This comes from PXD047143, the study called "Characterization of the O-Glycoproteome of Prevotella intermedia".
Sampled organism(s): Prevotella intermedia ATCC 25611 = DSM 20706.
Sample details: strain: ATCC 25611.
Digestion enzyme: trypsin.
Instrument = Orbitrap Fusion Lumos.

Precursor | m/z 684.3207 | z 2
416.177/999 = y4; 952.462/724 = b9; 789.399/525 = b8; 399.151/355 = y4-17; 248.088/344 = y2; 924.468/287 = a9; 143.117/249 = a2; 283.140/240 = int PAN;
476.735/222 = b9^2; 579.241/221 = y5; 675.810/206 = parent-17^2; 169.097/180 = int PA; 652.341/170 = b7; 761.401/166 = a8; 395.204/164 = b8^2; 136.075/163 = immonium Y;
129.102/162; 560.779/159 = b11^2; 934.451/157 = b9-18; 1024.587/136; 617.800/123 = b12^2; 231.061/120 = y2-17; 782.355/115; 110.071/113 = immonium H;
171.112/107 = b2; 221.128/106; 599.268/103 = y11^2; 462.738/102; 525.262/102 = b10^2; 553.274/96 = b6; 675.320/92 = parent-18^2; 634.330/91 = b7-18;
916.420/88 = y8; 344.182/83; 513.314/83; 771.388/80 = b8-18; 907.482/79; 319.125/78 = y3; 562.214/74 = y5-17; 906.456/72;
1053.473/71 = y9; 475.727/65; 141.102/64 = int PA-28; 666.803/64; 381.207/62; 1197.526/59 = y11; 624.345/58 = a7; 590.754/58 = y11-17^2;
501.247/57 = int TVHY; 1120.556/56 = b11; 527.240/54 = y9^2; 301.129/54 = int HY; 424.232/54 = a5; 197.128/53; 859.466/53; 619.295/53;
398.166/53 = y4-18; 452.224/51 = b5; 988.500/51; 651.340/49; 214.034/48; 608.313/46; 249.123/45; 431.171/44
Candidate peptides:
1. GIGSHTVHYPAND: secure
PTMs: none
Formula: C59H86N18O20
Theoretical neutral mass: 1366.6266 Da
Precursor error: +0.2 ppm
Explained intensity: 83%
Precursor neutral mass: 1366.627 Da